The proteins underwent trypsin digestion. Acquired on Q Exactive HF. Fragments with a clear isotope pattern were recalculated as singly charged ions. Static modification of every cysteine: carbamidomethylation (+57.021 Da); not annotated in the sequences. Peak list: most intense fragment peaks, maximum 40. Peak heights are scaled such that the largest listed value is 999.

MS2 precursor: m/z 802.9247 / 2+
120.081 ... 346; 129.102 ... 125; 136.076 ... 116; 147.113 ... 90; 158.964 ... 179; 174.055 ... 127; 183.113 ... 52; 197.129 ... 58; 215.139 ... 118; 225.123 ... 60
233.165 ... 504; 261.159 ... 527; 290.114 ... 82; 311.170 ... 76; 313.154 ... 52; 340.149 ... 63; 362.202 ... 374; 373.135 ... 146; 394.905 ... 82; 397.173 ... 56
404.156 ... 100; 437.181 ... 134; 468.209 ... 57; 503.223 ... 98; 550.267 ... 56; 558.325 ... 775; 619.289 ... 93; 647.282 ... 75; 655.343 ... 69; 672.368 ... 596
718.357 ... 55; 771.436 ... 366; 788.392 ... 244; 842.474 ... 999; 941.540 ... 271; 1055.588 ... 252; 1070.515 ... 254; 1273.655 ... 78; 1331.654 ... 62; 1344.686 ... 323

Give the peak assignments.
120.081  imm F
129.102  y1-H2O
147.113  y1
197.129  internal PV
233.165  a2
261.159  b2
290.114  internal AW(+31.99)
311.170  internal VNP
362.202  y3
404.156  internal AW(+31.99)N
437.181  internal FAW(+31.99)
503.223  internal AW(+31.99)NV
550.267  b4
558.325  y5
647.282  b5-NH3
655.343  y6-NH3
672.368  y6
771.436  y7
842.474  y8
941.540  y9
1055.588  y10
1273.655  y11
1344.686  b12

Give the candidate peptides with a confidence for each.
{"LFAW(+31.99)NVAVNPVTNK": "90%"}

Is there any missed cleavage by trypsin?
It has none.

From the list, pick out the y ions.
y1, y3, y5, y6, y7, y8, y9, y10 and y11.

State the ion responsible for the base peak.
The ion at m/z 842.474 is y8, corresponding to the last 8 residues (AVNPVTNK), charge 1+.

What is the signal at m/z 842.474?
The ion y8 accounts for m/z 842.474: the last 8 residues (AVNPVTNK), charge 1+.